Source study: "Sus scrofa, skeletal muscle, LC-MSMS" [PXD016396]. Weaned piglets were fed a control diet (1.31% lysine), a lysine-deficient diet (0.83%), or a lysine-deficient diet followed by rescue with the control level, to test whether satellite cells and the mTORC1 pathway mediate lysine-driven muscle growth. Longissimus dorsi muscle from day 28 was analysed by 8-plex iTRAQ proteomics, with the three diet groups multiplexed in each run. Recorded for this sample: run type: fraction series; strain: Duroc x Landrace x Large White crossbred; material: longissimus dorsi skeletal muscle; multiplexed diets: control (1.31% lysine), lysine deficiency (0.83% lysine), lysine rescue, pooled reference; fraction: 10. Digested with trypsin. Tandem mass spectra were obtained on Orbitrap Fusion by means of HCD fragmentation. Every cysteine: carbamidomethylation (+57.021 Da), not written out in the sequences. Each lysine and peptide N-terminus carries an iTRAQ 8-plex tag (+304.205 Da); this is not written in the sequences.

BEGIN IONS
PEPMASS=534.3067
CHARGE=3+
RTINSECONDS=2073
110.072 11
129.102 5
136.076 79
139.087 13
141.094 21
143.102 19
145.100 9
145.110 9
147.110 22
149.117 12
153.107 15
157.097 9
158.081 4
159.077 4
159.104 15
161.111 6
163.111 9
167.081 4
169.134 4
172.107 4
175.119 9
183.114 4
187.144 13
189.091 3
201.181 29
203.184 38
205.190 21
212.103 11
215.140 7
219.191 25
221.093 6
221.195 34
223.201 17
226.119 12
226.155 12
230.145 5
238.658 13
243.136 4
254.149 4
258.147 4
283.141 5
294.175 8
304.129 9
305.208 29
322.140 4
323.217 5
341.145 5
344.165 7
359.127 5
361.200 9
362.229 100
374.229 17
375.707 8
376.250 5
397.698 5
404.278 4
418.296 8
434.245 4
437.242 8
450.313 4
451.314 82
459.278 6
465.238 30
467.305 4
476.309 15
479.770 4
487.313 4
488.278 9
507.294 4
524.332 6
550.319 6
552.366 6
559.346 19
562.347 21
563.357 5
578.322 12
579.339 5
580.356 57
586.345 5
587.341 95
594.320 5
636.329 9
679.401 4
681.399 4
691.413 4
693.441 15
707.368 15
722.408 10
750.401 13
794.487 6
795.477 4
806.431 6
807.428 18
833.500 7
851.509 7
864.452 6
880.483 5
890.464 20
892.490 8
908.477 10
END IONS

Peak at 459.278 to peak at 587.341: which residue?
Peak-to-peak difference 128.063; matches glutamine (Q), residue mass 128.059.

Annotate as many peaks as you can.
m/z 136.076: imm. Y
m/z 159.077: internal-GT
m/z 221.093: internal-YG
m/z 226.119: internal-PQ
m/z 304.129: internal-YGT-H2O
m/z 305.208: whole tag
m/z 322.140: internal-YGT
m/z 362.229: b1
m/z 451.314: y1
m/z 459.278: b2
m/z 559.346: a3
m/z 562.347: y2-H2O
m/z 580.356: y2
m/z 587.341: b3
m/z 693.441: y3
m/z 722.408: a4
m/z 750.401: b4
m/z 794.487: y4
m/z 807.428: b5
m/z 833.500: y5-H2O
m/z 851.509: y5
m/z 890.464: b6-H2O
m/z 908.477: b6

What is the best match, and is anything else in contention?
GPQYGTLEK (prob. 99%)